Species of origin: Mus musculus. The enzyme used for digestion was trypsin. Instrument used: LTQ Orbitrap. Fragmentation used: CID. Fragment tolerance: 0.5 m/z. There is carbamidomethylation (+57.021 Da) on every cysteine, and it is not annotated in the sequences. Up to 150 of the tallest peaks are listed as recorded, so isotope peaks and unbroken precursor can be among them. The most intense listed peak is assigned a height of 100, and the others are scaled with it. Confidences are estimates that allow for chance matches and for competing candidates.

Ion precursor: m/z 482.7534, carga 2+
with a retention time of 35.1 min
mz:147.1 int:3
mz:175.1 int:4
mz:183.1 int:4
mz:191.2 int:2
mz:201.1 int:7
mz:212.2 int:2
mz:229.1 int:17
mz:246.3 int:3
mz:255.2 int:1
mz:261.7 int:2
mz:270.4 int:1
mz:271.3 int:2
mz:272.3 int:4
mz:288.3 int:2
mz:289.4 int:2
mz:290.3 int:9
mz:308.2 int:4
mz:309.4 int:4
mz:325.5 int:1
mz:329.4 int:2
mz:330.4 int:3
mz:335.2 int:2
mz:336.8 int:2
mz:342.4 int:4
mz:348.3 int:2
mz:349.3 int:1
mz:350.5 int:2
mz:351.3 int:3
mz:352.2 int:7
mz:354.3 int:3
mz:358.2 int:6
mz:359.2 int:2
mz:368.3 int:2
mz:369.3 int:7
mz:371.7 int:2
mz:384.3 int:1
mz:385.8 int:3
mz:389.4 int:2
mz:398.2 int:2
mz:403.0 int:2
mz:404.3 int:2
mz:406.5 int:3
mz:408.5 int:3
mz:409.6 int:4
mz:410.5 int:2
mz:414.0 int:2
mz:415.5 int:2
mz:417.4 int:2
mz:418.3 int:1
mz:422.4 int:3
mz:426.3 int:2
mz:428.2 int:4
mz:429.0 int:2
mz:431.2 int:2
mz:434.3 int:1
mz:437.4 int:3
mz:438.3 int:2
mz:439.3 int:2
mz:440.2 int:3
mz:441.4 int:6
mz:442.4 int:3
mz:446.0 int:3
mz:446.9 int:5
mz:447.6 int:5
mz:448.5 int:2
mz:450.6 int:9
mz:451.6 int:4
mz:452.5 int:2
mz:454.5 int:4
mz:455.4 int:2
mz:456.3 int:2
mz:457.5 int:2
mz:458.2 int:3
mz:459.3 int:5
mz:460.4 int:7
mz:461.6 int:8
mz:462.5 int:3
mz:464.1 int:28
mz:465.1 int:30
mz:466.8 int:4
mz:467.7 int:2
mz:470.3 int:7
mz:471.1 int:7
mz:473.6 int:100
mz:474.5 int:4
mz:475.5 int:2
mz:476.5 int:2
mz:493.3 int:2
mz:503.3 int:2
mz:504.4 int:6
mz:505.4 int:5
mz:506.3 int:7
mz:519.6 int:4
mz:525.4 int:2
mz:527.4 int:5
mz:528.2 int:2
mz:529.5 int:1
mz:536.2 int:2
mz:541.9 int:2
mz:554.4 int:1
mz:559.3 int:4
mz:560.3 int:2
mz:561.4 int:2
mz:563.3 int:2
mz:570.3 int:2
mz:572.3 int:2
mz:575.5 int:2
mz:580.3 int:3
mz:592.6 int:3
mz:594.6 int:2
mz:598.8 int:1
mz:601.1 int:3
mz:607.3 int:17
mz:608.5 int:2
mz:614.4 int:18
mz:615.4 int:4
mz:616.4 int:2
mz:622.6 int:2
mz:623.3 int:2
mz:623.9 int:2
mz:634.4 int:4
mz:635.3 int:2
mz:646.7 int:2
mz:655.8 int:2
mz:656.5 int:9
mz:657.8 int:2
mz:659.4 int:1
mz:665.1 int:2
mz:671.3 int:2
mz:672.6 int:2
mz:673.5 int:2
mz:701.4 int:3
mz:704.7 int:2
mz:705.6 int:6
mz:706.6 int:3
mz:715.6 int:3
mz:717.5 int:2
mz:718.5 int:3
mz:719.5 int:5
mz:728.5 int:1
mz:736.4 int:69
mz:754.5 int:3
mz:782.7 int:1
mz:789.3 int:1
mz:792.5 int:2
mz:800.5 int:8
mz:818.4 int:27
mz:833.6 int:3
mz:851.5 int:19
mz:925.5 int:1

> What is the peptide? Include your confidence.
* LDETM(+15.99)LVK [99%]

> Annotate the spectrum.
473.6: parent-H2O 2+
736.4: y6
818.4: b7
851.5: y7
607.3: y5
229.1: b2
800.5: b7-H2O
506.3: y4
201.1: a2
358.2: b3
147.1: y1
701.4: b6-H2O
608.5: y5 isotope

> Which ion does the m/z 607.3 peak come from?
That's y5 at m/z 607.3, in other words the last 5 residues (TMLVK), charge 1+.

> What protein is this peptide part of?
Neurofibromin (Nf1, Q04690), residues 104 to 111.

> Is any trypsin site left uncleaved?
None present.